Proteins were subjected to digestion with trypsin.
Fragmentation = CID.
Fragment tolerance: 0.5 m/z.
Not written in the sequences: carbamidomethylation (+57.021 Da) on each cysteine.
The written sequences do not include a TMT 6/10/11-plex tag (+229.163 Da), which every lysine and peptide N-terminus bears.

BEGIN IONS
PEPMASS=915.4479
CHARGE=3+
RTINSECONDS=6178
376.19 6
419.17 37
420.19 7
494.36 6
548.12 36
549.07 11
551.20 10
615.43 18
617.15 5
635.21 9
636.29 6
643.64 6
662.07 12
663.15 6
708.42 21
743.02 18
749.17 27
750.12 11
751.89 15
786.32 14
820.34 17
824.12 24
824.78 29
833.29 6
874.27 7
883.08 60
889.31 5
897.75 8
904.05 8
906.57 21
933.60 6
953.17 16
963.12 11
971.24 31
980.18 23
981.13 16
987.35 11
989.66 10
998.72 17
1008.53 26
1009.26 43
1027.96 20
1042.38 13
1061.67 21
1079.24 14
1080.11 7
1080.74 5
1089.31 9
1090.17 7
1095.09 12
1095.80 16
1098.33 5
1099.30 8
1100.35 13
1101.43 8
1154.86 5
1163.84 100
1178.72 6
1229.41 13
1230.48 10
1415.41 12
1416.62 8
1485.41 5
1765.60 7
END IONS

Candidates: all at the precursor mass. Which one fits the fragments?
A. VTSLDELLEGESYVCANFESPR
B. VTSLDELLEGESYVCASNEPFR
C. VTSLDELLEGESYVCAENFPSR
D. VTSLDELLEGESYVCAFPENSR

Choice B (VTSLDELLEGESYVCASNEPFR). For the b and y ions, the match counts are 10 for A, 12 for B, 9 for C and 10 for D.

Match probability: 99%
Assignments:
  419.17 y3
  548.12 y4
  662.07 y5
  749.17 y6
  820.34 y7
  980.18 y8
  1079.24 y9
  874.27 b6
  987.35 b7
  494.36 b7^2+
  1100.35 b8
  1229.41 b9
  615.43 b9^2+
  1415.41 b11
  708.42 b11^2+
  751.89 b12^2+
  833.29 b13^2+
  883.08 b14^2+
  998.72 b16^2+
  1042.38 b17^2+
  1099.30 b18^2+
  1163.84 b19^2+
  743.02 b12-H2O^2+
  963.12 b15^2+ or y8-NH3
  420.19 y3 isotope
  549.07 y4 isotope
  663.15 y5 isotope
  750.12 y6 isotope
  981.13 y8 isotope
  1080.11 y9 isotope
  1101.43 b8 isotope
  1230.48 b9 isotope